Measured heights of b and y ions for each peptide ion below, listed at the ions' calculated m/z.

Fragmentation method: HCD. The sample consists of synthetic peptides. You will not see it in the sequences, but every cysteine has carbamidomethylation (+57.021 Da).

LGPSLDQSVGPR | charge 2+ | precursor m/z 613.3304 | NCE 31
171.113/30 <b2+>; 175.119/13 <y1+>; 268.166/9 <b3+>; 272.172/31 <y2+>
322.180/3 <y6++>; 329.193/177 <y3+>; 355.198/37 <b4+>; 379.693/2 <y7++>
428.262/55 <y4+>; 436.235/6 <y8++>; 468.282/12 <b5+>; 479.751/8 <y9++>
515.294/133 <y5+>; 528.278/999 <y10++>; 556.788/251 <y11++>; 583.309/10 <b6+>
643.352/217 <y6+>; 711.367/3 <b7+>; 758.379/475 <y7+>; 871.463/270 <y8+>
897.468/4 <b9+>; 954.489/2 <b10+>; 958.495/319 <y9+>; 1055.548/73 <y10+>
1112.569/81 <y11+>

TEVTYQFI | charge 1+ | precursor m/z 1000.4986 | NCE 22
132.102/85 <y1+>; 231.098/142 <b2+>; 330.166/139 <b3+>; 407.229/527 <y3+>
431.214/267 <b4+>; 570.292/321 <y4+>; 594.277/325 <b5+>; 671.340/300 <y5+>
722.336/875 <b6+>; 770.408/137 <y6+>; 869.404/999 <b7+>

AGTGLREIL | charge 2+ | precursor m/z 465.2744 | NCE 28
129.066/203 <b2+>; 132.102/999 <y1+>; 230.114/169 <b3+>; 245.186/115 <y2+>
278.664/6 <b6++>; 287.135/30 <b4+>; 343.185/52 <b7++>; 350.721/54 <y6++>
374.229/14 <y3+>; 399.727/34 <b8++>; 400.219/27 <b5+>; 401.245/193 <y7++>
429.756/15 <y8++>; 530.330/285 <y4+>; 556.320/63 <b6+>; 643.414/295 <y5+>
685.363/442 <b7+>; 700.435/947 <y6+>; 798.447/424 <b8+>; 801.483/283 <y7+>
858.504/280 <y8+>

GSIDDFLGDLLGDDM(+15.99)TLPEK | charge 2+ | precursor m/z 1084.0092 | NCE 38
145.061/29 <b2+>; 147.113/129 <y1+>; 258.145/164 <b3+>; 276.155/120 <y2+>
373.208/999 <y3+>; 486.292/151 <y4+>; 488.199/47 <b5+>; 587.340/66 <y5+>
635.267/48 <b6+>; 734.375/60 <y6+>; 748.351/24 <b7+>; 805.373/8 <b8+>
849.402/36 <y7+>; 964.429/8 <y8+>; 1021.451/95 <y9+>; 1134.535/47 <y10+>
1247.619/28 <y11+>; 1362.646/7 <y12+>; 1419.667/32 <y13+>

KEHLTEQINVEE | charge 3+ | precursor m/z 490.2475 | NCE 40
148.060/999 <y1+>; 258.145/43 <b2+>; 277.103/41 <y2+>; 305.171/22 <b5++>
369.693/100 <b6++>; 395.204/110 <b3+>; 433.722/475 <b7++>; 490.264/135 <b8++>
508.288/152 <b4+>; 547.285/53 <b9++>; 596.820/18 <b10++>; 609.336/101 <b5+>
738.378/130 <b6+>; 866.437/340 <b7+>; 979.521/88 <b8+>; 1093.564/66 <b9+>

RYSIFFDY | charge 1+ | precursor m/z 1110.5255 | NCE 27
320.172/22 <b2+>; 407.204/18 <b3+>; 520.288/18 <b4+>; 667.356/15 <b5+>
814.425/49 <b6+>; 929.452/999 <b7+>

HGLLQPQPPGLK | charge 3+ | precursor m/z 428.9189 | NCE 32
147.113/257 <y1+>; 195.088/205 <b2+>; 256.166/47 <y5++>; 260.197/91 <y2+>
275.161/17 <b5++>; 308.172/368 <b3+>; 317.218/73 <y3+>; 368.721/53 <y7++>
414.271/248 <y4+>; 421.256/403 <b4+>; 511.324/999 <y5+>; 549.314/451 <b5+>
574.345/70 <y11++>; 646.367/31 <b6+>; 736.435/56 <y7+>

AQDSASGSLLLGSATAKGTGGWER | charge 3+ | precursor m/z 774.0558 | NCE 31
175.119/190 <y1+>; 200.103/911 <b2+>; 304.162/33 <y2+>; 315.130/394 <b3+>
402.162/117 <b4+>; 445.728/56 <y8++>; 473.199/37 <b5+>; 481.246/19 <y9++>
490.241/22 <y3+>; 531.770/50 <y10++>; 547.262/61 <y4+>; 560.231/24 <b6+>
567.289/56 <y11++>; 604.284/150 <y5+>; 610.805/69 <y12++>; 639.315/393 <y13++>
695.857/433 <y14++>; 705.331/86 <y6+>; 752.399/430 <y15++>; 762.353/619 <y7+>
808.941/185 <y16++>; 817.369/28 <b9+>; 852.457/191 <y17++>; 880.968/434 <y18++>
890.448/334 <y8+>; 915.963/87 <b21++>; 924.484/654 <y19++>; 930.453/31 <b10+>
960.003/269 <y20++>; 961.485/236 <y9+>; 1003.519/317 <y21++>; 1043.537/59 <b11+>
1061.032/592 <y22++>; 1062.533/296 <y10+>; 1133.570/253 <y11+>; 1220.602/238 <y12+>
1277.623/999 <y13+>; 1390.707/514 <y14+>; 1503.791/189 <y15+>; 1616.875/32 <y16+>
1760.929/18 <y18+>

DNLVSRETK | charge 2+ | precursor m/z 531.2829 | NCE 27
147.113/515 <y1+>; 230.077/863 <b2+>; 248.160/218 <y2+>; 343.161/329 <b3+>
416.748/278 <y7++>; 458.230/111 <b8++>; 473.769/511 <y8++>; 620.336/831 <y5+>
685.363/139 <b6+>; 719.405/999 <y6+>; 814.405/280 <b7+>; 832.489/283 <y7+>
915.453/213 <b8+>

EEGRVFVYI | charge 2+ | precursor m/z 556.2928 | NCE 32
132.102/330 <y1+>; 295.165/468 <y2+>; 409.214/19 <b7++>; 472.215/60 <b4+>
571.283/61 <b5+>; 718.352/350 <b6+>; 817.420/999 <b7+>; 853.493/108 <y7+>
980.484/350 <b8+>